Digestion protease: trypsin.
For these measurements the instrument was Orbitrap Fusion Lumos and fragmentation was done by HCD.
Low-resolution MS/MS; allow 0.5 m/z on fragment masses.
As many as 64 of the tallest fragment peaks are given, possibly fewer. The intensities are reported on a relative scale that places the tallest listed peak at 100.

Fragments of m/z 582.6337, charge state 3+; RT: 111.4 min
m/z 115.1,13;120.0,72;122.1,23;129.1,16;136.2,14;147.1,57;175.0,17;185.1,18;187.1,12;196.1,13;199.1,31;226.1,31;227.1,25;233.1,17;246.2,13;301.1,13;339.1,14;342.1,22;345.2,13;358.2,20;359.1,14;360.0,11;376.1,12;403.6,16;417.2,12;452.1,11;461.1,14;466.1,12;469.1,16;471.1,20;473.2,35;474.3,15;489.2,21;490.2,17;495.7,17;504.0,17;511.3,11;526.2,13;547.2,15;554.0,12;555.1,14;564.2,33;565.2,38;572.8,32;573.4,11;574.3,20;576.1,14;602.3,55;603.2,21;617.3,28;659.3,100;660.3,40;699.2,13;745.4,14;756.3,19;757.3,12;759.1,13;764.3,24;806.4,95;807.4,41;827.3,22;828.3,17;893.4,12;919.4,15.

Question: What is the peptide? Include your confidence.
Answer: ILEDMPQIFGEQVAR (prob. 0.99)

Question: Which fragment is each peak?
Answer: y6 (659.3), y7 (806.4), Imm-F (120.0), y5 or b5 (602.3), y7 isotope (807.4), y6 isotope (660.3), y4 (473.2), b10++ or y10++ (572.8), a2 (199.1), b7 (827.3), a5 (574.3), y1 (175.0), y7++ (403.6), y4 isotope (474.3), y8 (919.4), b6 (699.2), y3 (345.2), y2 (246.2)

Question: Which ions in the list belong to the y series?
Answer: y1, y2, y3, y4, y6, y7 and y8.

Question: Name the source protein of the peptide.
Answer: Potassium channel tetramerisation domain containing 14 (Kctd14, A0A0U1RNG7), residues 159 to 173.

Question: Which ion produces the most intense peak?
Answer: That peak, m/z 659.3, is y6: the last 6 residues (GEQVAR), charge 1+.